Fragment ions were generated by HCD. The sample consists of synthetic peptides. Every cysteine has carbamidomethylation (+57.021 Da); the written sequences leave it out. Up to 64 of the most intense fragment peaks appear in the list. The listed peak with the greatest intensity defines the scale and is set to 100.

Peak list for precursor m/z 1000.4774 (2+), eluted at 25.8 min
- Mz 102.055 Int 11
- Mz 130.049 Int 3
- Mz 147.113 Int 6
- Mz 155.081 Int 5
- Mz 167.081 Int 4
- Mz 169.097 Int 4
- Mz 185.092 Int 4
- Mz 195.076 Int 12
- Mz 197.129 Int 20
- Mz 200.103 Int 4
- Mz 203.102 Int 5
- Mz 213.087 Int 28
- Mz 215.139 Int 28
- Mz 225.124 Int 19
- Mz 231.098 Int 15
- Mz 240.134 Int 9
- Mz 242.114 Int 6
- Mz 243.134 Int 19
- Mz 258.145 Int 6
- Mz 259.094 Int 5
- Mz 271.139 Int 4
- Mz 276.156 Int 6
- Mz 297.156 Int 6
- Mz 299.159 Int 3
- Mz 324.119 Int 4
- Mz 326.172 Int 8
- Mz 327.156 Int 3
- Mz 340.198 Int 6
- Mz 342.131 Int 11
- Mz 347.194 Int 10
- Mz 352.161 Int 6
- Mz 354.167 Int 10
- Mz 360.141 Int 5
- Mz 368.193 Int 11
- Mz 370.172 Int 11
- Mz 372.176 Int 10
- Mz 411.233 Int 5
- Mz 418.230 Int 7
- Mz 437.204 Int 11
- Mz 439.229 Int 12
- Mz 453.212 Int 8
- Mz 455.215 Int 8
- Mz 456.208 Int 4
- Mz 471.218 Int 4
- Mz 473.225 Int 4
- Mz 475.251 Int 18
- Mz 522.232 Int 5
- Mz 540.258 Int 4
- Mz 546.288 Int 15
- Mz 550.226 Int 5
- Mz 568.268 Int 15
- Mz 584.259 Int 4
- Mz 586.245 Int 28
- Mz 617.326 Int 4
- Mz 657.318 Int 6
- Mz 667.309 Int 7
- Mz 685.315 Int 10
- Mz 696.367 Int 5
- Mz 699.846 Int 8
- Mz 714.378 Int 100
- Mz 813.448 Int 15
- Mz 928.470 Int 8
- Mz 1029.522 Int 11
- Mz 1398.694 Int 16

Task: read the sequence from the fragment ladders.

A precursor at m/z 1000.4774 with charge 2+ means a neutral mass of 1998.940 Da.

y ladder (C-terminus first), start = water + proton (19.018):
y1 147.113: +128.095 = K
y2 276.156: +129.043 = E
y3 347.194: +71.038 = A
y4 418.230: +71.036 = A
y5 475.251: +57.021 = G
y6 546.288: +71.037 = A
y7 617.326: +71.038 = A
y8 714.378: +97.052 = P
y9 813.448: +99.070 = V
y10 928.470: +115.022 = D
y11 1029.522: +101.052 = T
y? 1398.694: +369.172 = unidentified residues
How far from the last y ion to MH+? 601.25 = unidentified residues

Starting from a proton (1.007), the b series reads from the N-terminus:
b2 243.134: +242.127 = a gap, perhaps E + L/I, or K + N
b3 372.176: +129.042 = E
b4 473.225: +101.049 = T

Across the two ladders, b 473.225 to the complement of y 1398.694: 129.04 = E

What the steps support is (242.127 Da)ETE(369.172 Da)TDVPAAGAAEK; they leave the rest open.

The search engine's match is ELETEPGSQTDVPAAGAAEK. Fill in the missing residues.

EL weighs 242.127, for the gap of 242.127.
PGSQ weighs 369.165, for the gap of 369.172.
Peptide mass: 1998.938 Da (calculated).

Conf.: secure
What each peak is: 147.113 = y1; 276.156 = y2; 347.194 = y3; 418.230 = y4; 475.251 = y5; 546.288 = y6; 617.326 = y7; 714.378 = y8; 813.448 = y9; 928.470 = y10; 1029.522 = y11; 1398.694 = y15; 699.846 = y15²⁺; 243.134 = b2; 372.176 = b3; 473.225 = b4; 258.145 = y2-H2O; 696.367 = y8-H2O; 225.124 = b2-H2O; 354.167 = b3-H2O; 455.215 = b4-H2O; 584.259 = b5-H2O; 102.055 = a1; 215.139 = a2; 155.081 = int(PG); 169.097 = int(PA); 197.129 = int(VP); 200.103 = int(AAG); 203.102 = int(ET-CO); 213.087 = int(ET-H2O); 231.098 = int(ET); 240.134 = int(PAA); 242.114 = int(PGS); 271.139 = int(AAGA); 297.156 = int(PAAG); 342.131 = int(ETE-H2O); 360.141 = int(ETE); 368.193 = int(PAAGA); 370.172 = int(PGSQ); 439.229 = int(PAAGAA); 471.218 = int(PGSQT); 586.245 = int(PGSQTD)